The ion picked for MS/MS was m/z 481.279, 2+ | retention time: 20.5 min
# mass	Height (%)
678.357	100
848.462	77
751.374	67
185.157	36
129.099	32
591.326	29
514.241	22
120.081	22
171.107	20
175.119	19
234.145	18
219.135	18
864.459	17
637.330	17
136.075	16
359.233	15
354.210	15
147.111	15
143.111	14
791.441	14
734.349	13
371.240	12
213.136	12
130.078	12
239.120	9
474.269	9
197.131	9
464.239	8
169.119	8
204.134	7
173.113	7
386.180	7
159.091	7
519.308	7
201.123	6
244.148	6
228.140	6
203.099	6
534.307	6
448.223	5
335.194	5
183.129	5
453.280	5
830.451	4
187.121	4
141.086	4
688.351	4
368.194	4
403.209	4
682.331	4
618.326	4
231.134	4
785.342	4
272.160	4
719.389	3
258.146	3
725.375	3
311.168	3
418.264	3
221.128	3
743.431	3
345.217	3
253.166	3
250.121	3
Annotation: 175.119 -> y1 +R; 371.240 -> y3 +PV; 534.307 -> y4 +Y; 591.326 -> y5 +G; 678.357 -> y6 +S; 791.441 -> y7 +I; 848.462 -> y8 +G; 354.210 -> y3-NH3; 830.451 -> y8-H2O; 258.146 -> int. GIS; 136.075 -> imm(Y)
Match: IGISGYPVR (confidence 99%)
Elemental formula: C44H72N12O12 | Neutral mass: 960.543 Da | Order not shown by the fragments: P7-V8

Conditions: The peptides result from digestion with trypsin.